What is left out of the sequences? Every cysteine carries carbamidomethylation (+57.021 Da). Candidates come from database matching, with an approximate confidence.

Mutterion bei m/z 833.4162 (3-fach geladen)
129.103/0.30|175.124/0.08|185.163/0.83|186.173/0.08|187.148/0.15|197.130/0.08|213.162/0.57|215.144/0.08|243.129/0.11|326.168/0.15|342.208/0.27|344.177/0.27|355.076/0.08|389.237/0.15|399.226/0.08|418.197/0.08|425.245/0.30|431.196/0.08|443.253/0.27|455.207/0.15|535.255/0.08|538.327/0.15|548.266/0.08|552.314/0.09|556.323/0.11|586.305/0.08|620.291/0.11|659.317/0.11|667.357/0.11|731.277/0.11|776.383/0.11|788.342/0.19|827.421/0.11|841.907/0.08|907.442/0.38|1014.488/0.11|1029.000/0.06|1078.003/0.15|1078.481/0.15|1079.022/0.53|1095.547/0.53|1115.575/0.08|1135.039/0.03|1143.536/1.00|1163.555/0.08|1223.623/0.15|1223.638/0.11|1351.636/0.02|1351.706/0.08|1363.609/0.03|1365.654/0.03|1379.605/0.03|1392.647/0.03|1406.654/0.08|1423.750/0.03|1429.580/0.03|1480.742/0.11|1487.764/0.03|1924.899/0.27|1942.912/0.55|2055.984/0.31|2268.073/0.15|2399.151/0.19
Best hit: VLETIEFDAEQKPGPYEYKEI
Certainty: very strong, 99%
Modifications: none
Chemical formula: C115H172N24O38
Bonds covered: 12 of 20
Order taken from the database: F7-D8, P13-Y18, K19-I21
Annotated peaks:
a2: 185.163
b2: 213.162
b3: 342.208
y3: 389.237
b4-H2O: 425.245
b4: 443.253
b5-H2O: 538.327
y9++: 548.266
b6-H2O: 667.357
y13++: 776.383
precursor-H2O+++: 827.421
y15++: 907.442
y18++: 1079.022
y9: 1095.547
y19-NH3++: 1135.039
y19++: 1143.536
y10: 1223.638
y11: 1351.706
y12: 1480.742
y16-H2O: 1924.899
y16: 1942.912
y17: 2055.984
y19-H2O: 2268.073
y20: 2399.151

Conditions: The proteins had been digested by trypsin. Source instrument: TripleTOF 6600+.